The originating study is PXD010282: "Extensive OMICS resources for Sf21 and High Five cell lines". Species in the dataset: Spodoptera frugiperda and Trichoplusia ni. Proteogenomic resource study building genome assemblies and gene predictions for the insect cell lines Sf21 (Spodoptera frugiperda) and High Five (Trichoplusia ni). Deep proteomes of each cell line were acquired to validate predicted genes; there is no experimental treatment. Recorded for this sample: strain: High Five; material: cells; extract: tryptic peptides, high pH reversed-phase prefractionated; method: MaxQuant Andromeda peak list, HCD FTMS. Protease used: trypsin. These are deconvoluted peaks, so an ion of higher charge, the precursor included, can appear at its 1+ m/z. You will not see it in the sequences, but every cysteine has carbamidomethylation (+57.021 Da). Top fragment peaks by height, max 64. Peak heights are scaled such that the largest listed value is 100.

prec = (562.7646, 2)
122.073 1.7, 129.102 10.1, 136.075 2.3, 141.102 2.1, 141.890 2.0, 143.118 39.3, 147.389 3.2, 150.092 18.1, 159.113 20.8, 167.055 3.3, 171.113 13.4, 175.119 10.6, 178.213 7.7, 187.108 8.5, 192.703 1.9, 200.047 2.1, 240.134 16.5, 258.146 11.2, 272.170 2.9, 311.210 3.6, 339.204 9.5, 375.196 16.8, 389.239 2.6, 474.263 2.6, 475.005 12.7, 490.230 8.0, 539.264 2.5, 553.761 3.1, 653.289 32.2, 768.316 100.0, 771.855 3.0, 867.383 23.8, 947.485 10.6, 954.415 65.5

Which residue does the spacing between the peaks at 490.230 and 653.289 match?
Observed difference: 163.059. Matching residue: tyrosine (Y). Residue mass: 163.063.

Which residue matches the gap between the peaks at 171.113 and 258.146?
The gap equals 87.033 and corresponds to serine (S), which has a residue mass of 87.032.

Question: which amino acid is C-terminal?
Arginine (R).

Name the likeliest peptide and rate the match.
{"GLSVDYDAER": "99%"}

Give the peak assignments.
imm Y (136.075), a2 (143.118), internal-SV-CO (159.113), b2 (171.113), y1 (175.119), internal-SV (187.108), b3-H2O (240.134), b3 (258.146), b4-H2O (339.204), y3 (375.196), y4 (490.230), precursor-H2O²⁺ (553.761), y5 (653.289), y6 (768.316), y7 (867.383), y8 (954.415)